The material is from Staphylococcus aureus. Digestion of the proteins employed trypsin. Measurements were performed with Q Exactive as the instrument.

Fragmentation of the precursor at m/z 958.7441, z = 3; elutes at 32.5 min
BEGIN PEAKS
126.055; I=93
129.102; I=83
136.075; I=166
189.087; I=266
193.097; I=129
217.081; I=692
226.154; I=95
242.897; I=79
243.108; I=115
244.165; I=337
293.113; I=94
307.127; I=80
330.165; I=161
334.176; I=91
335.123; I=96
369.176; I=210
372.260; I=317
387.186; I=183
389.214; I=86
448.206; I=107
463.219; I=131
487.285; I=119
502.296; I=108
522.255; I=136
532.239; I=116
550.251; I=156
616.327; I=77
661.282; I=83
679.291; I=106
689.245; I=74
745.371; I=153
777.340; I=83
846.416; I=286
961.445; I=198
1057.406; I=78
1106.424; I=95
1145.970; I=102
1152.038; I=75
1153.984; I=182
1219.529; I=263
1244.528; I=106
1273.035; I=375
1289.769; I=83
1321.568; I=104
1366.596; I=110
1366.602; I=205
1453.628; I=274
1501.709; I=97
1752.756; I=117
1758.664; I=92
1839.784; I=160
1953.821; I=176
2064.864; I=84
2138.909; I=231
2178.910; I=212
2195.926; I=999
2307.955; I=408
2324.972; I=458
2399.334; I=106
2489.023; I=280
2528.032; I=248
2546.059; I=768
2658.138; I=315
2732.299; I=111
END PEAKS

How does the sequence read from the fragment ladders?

At charge 3+, a precursor m/z of 958.7441 gives a neutral mass of 2873.210 Da.

Beginning at water plus a proton (19.018), read the y ions from the C-terminus:
y2 244.165: +225.147 = possibly K + P (order not shown)
y3 372.260: +128.095 = K
y4 487.285: +115.025 = D
y5 616.327: +129.042 = E
y6 745.371: +129.044 = E
y7 846.416: +101.045 = T
y8 961.445: +115.029 = D
y10 1219.529: +258.084 = possibly E + E
y11 1366.602: +147.073 = F
y12 1453.628: +87.026 = S
y 1752.756: +299.128 = residues not identified by this step
y 1839.784: +87.028 = S
y 1953.821: +114.037 = N
y 2138.909: +185.088 = possibly A + N, or G + Q (order not shown)
y 2195.926: +57.017 = G
y 2324.972: +129.046 = E
y 2658.138: +333.166 = possibly F + W (order not shown)
From the final y ion to the whole peptide (MH+): 216.08 = possibly C + L/I, or D + T, or E + S (order not shown)

b ions: N-terminus first, starting mass one proton (1.007):
b2 217.081: +216.074 = possibly C + L/I, or D + T, or E + S (order not shown)
b3 330.165: +113.084 = L/I
b4 387.186: +57.021 = G
b5 550.251: +163.065 = Y
b6 679.291: +129.040 = E

The steps fix <gap 216.074>LGYEG<gap 185.088>NS<gap 299.128>SF<gap 258.084>DTEEDK<gap 225.147>, where a mass stands for residues that they leave open. Each L may be isoleucine.

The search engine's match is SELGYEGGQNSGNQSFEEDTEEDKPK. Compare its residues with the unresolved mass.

SE weighs 216.075, for the gap of 216.074.
GQ weighs 185.080, for the gap of 185.088.
GNQ weighs 299.123, for the gap of 299.128.
EE weighs 258.085, for the gap of 258.084.
PK weighs 225.148, for the gap of 225.147.
Calculated mass 2873.211 Da; observed 2873.210 Da.

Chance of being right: 0.99
Interpreted peaks: y1-H2O = 129.102 | immonium Y = 136.075 | a2 = 189.087 | b2 = 217.081 | y2-H2O = 226.154 | int(QN) = 243.108 | y2 = 244.165 | int(YE) = 293.113 | b3 = 330.165 | int(LGY) = 334.176 | b4-H2O = 369.176 | y3 = 372.260 | b4 = 387.186 | int(ELGY) = 463.219 | y4 = 487.285 | a5 = 522.255 | b5-H2O = 532.239 | b5 = 550.251 | y5 = 616.327 | b6-H2O = 661.282 | b6 = 679.291 | y6 = 745.371 | y7 = 846.416 | y8 = 961.445 | y21-H2O^2 = 1153.984 | y10 = 1219.529 | y22^2 = 1244.528 | y23^2 = 1273.035 | y11 = 1366.602 | y12 = 1453.628 | y15 = 1752.756 | y16 = 1839.784 | y17 = 1953.821 | y18-NH3 = 2064.864 | y19 = 2138.909 | y20-NH3 = 2178.910 | y20 = 2195.926 | y21-NH3 = 2307.955 | y21 = 2324.972 | y23-NH3 = 2528.032 | y24 = 2658.138